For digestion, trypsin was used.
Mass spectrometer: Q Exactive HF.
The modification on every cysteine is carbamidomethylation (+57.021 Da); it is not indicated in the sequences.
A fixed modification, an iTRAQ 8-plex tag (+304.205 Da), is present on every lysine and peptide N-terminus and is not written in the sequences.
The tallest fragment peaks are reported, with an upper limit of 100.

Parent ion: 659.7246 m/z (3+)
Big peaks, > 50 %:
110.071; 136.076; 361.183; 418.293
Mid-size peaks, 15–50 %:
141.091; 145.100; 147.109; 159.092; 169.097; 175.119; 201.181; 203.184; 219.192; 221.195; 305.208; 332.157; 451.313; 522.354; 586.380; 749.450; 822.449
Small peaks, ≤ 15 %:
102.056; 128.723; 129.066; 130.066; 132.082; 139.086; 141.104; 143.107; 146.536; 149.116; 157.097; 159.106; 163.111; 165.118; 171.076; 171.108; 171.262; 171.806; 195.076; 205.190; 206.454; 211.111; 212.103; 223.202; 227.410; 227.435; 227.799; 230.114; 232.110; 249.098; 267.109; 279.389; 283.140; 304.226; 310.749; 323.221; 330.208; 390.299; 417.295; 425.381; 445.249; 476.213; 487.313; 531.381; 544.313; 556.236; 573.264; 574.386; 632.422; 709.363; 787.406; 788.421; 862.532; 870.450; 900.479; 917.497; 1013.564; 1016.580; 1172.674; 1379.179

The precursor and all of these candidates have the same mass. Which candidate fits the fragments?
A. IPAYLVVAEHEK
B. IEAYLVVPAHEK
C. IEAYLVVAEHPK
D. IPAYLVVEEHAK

Result: D, IPAYLVVEEHAK.

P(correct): 99%
Explained peaks: 102.056 = Imm-E, 110.071 = Imm-H, 136.076 = Imm-Y, 330.208 = y3++, 332.157 = int. PAY, 390.299 = a1, 418.293 = b1, 451.313 = y1, 522.354 = y2, 544.313 = int. PAYLV, 586.380 = b3, 749.450 = b4, 862.532 = b5, 900.479 = y5-NH3, 917.497 = y5, 1016.580 = y6